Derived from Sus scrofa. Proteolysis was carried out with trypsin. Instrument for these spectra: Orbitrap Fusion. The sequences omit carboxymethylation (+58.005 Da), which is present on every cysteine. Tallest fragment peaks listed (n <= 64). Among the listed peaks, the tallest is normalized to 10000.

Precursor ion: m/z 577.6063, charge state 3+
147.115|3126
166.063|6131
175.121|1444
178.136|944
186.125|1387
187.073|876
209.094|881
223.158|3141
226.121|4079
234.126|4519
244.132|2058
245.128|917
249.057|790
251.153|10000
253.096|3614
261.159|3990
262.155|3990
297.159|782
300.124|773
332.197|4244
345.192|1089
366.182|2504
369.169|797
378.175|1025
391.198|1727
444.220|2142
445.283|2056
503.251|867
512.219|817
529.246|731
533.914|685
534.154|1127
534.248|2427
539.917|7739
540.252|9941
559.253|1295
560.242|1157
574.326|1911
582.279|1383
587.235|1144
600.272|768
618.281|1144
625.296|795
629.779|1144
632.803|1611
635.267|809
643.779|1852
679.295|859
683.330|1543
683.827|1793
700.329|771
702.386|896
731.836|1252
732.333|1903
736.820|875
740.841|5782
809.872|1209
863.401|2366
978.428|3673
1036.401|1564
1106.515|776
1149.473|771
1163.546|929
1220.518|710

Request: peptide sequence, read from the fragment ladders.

The neutral mass is 1729.797 Da for the 3+ precursor at m/z 577.6063.

In the y series, reading runs from the C-terminus and begins at water plus a proton (19.018):
y1 147.115: +128.097 = K
y2 261.159: +114.044 = N
y3 332.197: +71.038 = A
y4 445.283: +113.086 = L/I
y5 574.326: +129.043 = E
y6 702.386: +128.060 = Q
y7 863.401: +161.015 = C(+58.01)
y8 978.428: +115.027 = D
y10 1163.546: +185.118 = possibly G + K (order not shown)
Last y ion to MH+: 567.26 = a stretch of undetermined residues

For the b series, read from the N-terminus and start from a proton (1.007):
b2 251.153: +250.146 = possibly H + L/I (order not shown)
b3 366.182: +115.029 = D
b? 625.296: +259.114 = possibly M + Q (order not shown)

b 366.182 plus y 1163.546 differs from the neutral mass plus two protons by 202.08 = possibly A + M, or T + T (order not shown)
b 625.296 plus y 1163.546 differs from the neutral mass plus two protons by 57.03 = G
b 625.296 plus y 978.428 differs from the neutral mass plus two protons by 128.09 = K

These singly charged ions give only part of the sequence: <250.146>D<202.08>GKDCQELANK. Leu and Ile weigh the same, so both are written L.

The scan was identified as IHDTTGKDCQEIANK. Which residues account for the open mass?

250.146: IH, 250.143 by calculation
202.08: TT, 202.095 by calculation
Its calculated mass is 1729.794 Da, and the precursor gives 1729.797.

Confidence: confident
Matched peaks:
y1	147.12
y2	261.16
y3	332.20
y4	445.28
y5	574.33
y6	702.39
y7	863.40
y8	978.43
y10	1163.55
y10++	582.28
y11++	632.80
y12++	683.33
y13++	740.84
y14+++	539.92
b2	251.15
b3	366.18
b6	625.30
b11++	643.78
y2-NH3	244.13
y13-H2O++	731.84
y13-NH3++	732.33
b11-NH3++	635.27
a2	223.16
internal GK	186.13
internal HD	253.10
internal DCQE	534.15
y14+++ iso1	540.25
y12++ iso1	683.83